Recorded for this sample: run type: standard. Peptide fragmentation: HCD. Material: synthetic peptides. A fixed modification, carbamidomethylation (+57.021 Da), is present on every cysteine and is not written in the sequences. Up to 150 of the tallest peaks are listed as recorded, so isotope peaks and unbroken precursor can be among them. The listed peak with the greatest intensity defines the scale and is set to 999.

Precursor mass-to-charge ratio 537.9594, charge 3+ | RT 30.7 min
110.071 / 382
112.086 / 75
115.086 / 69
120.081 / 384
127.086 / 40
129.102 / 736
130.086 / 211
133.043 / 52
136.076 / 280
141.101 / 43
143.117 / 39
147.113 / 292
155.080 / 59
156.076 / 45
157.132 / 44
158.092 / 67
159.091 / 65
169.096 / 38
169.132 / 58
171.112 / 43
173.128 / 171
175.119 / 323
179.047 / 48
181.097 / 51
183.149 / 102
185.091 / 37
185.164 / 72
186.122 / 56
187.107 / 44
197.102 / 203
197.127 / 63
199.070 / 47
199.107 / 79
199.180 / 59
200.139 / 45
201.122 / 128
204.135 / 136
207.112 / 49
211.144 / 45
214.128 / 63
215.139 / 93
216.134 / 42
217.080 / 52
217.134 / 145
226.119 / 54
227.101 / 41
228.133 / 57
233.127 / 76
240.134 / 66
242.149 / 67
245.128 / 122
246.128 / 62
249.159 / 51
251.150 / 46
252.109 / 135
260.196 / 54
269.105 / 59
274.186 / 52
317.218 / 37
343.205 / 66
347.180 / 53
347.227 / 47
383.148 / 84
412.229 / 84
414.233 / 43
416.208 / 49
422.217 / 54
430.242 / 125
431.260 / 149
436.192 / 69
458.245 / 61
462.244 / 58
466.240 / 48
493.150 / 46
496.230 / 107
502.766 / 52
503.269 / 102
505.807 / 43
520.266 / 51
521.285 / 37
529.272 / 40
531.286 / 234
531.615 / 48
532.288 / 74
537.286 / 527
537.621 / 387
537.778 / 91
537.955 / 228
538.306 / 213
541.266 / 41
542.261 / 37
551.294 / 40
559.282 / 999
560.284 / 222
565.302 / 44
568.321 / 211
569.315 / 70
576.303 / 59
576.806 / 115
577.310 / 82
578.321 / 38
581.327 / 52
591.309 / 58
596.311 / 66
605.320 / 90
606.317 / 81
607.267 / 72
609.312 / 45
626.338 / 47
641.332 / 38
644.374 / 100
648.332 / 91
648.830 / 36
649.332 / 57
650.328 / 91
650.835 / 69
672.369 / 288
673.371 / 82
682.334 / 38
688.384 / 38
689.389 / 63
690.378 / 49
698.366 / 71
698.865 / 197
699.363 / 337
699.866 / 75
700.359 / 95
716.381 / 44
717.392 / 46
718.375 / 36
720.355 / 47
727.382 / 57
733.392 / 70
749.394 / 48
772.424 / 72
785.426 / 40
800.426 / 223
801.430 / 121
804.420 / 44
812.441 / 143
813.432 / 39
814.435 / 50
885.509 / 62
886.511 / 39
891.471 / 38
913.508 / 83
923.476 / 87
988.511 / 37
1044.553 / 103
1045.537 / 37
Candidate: RSVSEIQLMHNLGK, near certain, 99%
Formula: C68H118N22O21S
Monoisotopic mass: 1610.8563 Da
Precursor mass error: +0.1 ppm
Backbone bonds with an ion: 11 of 13
Observed mass: 1610.856 Da
Order not fixed by the main ion series: R1-V3
Fragment matches: 110.07 is immonium H, 112.09 is immonium R-NH3, 129.10 is y1-H2O, 130.09 is y1-NH3, 147.11 is y1, 186.12 is y2-H2O, 187.11 is y2-NH3, 204.14 is y2, 207.11 is b4-NH3^2, 216.13 is y4^2, 317.22 is y3, 343.21 is b3, 383.15 is internal-MHN, 412.23 is b4-H2O, 414.23 is y4-NH3, 422.22 is internal-HNLG, 430.24 is b4, 431.26 is y4, 462.24 is y8-NH3^2, 531.29 is a5, 532.29 is a5 iso1, 541.27 is b5-H2O, 542.26 is b5-NH3, 551.29 is y5-NH3, 559.28 is b5, 560.28 is b5 iso1, 568.32 is y5, 591.31 is b10^2, 626.34 is y11-H2O^2, 644.37 is a6, 648.33 is b11^2, 648.83 is b11^2 iso1, 649.33 is b11^2 iso2, 672.37 is b6, 673.37 is b6 iso1, 682.33 is y6-NH3, 699.36 is y6, 733.39 is b13^2, 800.43 is b7, 801.43 is b7 iso1, 812.44 is y7, 913.51 is b8, 923.48 is y8-NH3, 1044.55 is b9